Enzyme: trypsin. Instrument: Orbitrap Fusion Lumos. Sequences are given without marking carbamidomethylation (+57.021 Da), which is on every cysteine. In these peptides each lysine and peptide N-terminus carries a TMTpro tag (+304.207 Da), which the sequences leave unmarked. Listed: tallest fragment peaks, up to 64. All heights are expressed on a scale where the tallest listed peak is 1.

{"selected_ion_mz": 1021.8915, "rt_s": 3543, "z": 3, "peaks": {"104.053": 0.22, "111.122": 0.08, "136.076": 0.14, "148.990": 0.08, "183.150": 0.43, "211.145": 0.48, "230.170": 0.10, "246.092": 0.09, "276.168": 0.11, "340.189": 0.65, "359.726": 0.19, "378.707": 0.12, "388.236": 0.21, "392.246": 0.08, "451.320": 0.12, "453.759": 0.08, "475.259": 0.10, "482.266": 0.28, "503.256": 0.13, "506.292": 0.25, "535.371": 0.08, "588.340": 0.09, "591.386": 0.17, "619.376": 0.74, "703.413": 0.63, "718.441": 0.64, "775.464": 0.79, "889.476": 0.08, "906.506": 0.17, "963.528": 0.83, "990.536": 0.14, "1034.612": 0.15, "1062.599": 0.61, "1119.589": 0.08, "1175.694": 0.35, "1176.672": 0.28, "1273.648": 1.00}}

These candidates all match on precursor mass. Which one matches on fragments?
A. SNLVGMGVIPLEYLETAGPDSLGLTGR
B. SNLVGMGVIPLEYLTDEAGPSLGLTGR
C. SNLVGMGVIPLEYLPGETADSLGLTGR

Candidate C. Matches among the b and y ions: 11 for A, 11 for B and 13 for C.

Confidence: 99%
Fragment assignments:
703.413 → y7
889.476 → y9
990.536 → y10
1273.648 → y13
392.246 → b1
506.292 → b2
619.376 → b3
718.441 → b4
775.464 → b5
906.506 → b6
963.528 → b7
1062.599 → b8
1175.694 → b9
591.386 → a3
183.150 → internal IP-CO
211.145 → internal IP
246.092 → internal GMG
340.189 → internal PLE
104.053 → imm(M)
136.076 → imm(Y)